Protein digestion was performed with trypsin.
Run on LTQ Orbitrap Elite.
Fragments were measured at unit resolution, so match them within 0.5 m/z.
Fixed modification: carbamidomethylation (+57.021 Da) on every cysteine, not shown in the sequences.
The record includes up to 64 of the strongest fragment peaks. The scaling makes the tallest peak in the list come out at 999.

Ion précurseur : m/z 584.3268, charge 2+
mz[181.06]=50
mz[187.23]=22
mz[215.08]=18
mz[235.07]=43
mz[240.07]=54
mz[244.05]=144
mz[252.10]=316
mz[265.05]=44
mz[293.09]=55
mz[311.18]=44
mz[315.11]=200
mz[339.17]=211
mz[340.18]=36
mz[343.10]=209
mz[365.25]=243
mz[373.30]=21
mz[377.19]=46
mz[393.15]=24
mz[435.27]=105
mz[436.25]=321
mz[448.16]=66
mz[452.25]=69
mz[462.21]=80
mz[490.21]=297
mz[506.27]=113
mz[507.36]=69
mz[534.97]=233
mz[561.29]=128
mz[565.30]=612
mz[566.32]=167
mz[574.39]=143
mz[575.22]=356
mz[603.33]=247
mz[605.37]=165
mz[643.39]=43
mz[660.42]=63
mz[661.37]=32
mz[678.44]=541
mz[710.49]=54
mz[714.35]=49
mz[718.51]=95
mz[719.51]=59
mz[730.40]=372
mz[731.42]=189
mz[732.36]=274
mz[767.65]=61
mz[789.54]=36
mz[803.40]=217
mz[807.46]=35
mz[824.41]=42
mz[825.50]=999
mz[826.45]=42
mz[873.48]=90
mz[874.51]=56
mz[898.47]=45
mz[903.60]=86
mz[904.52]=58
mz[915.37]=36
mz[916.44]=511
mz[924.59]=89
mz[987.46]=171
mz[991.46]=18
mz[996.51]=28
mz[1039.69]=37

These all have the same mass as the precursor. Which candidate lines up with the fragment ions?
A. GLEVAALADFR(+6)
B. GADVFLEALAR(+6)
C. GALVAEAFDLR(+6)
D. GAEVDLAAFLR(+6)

(B)
How many b and y ions match? 2 for A, 18 for B, 4 for C and 4 for D.

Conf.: confident
Annotation:
ion	m/z
y1	181.06
y2-NH3	235.07
b3	244.05
y2	252.10
a4	315.11
b4	343.10
y3	365.25
y4	436.25
a5	462.21
b5	490.21
y5	565.30
y5 isotope	566.32
precursor-H2O++	575.22
b6	603.33
y6-H2O	660.42
y6	678.44
b7-H2O	714.35
b7	732.36
b8	803.40
y7-H2O	807.46
y7	825.50
y7 isotope	826.45
b9-H2O	898.47
b9	916.44
y8	924.59
b10	987.46
y9	1039.69